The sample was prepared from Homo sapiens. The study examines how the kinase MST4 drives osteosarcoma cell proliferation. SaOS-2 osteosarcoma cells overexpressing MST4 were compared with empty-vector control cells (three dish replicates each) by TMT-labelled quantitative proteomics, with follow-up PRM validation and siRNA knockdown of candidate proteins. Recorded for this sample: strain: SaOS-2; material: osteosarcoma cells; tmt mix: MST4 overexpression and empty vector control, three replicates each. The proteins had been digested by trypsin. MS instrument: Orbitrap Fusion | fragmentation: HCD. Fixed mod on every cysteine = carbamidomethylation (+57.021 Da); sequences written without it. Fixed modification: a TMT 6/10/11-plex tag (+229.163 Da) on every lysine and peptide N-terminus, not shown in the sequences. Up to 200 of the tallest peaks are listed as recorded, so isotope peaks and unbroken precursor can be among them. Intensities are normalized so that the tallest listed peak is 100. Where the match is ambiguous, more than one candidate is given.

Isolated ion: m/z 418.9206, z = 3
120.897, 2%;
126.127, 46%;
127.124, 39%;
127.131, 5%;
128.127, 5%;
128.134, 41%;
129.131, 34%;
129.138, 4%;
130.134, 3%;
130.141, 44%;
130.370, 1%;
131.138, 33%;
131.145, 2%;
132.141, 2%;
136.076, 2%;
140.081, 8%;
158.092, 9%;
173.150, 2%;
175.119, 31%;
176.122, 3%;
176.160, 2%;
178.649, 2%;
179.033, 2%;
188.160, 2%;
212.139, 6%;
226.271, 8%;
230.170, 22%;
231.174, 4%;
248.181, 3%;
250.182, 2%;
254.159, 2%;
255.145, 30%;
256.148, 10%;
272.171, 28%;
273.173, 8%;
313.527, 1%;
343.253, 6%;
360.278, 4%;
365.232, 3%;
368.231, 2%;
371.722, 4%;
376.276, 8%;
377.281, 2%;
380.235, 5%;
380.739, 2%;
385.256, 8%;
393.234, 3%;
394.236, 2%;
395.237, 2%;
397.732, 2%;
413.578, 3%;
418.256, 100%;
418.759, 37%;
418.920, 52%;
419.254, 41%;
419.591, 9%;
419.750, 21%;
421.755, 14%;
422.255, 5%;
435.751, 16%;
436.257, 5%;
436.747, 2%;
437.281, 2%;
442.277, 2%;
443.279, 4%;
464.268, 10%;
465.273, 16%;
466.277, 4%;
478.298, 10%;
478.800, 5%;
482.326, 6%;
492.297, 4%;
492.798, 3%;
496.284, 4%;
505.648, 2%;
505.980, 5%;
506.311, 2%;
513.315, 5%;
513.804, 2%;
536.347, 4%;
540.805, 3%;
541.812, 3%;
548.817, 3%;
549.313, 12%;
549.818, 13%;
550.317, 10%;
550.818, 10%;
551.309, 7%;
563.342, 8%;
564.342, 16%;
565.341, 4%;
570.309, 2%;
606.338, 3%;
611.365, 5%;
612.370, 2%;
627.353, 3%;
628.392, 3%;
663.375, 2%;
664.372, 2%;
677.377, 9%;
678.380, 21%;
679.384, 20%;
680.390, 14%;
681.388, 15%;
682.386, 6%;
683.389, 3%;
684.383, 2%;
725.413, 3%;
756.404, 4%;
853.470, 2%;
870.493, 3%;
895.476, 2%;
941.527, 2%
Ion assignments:
  175.119 y1
  272.171 y2
  385.256 y3
  513.315 y4
  627.353 y5
  756.404 y6
  343.253 b1
  250.182 b2++
  628.392 b3
  371.722 b4++
  870.493 b5
  435.751 b5++
  492.297 b6++
  158.092 y1-NH3
  254.159 y2-H2O
  255.145 y2-NH3
  368.231 y3-NH3
  496.284 y4-NH3
  895.476 y7-NH3
  482.326 b2-NH3
  611.365 b3-NH3
  725.413 b4-NH3
  853.470 b5-NH3
  418.920 parent+++
  230.170 intact tag
  126.127 tag reporter
  127.124 tag reporter
  127.131 tag reporter
  128.127 tag reporter
  128.134 tag reporter
  129.131 tag reporter
  129.138 tag reporter
  130.134 tag reporter
  130.141 tag reporter
  131.138 tag reporter
  131.145 tag reporter
  132.141 tag reporter isotope
  176.122 y1 isotope
  231.174 intact tag isotope
  256.148 y2-NH3 isotope
  273.173 y2 isotope
  419.254 parent+++ isotope
  419.591 parent+++ 2nd isotope
  436.257 b5++ isotope
  492.798 b6++ isotope
  612.370 b3-NH3 isotope
Peptide call: LRENQLPR
Confidence: secure
Theoretical neutral mass: 1253.7407 Da; Bond coverage: 7 of 7; Protein match: DNA-directed RNA polymerases I, II, and III subunit RPABC1 (POLR2E, P19388); Taxon: Homo sapiens; Neutral mass: 1253.740 Da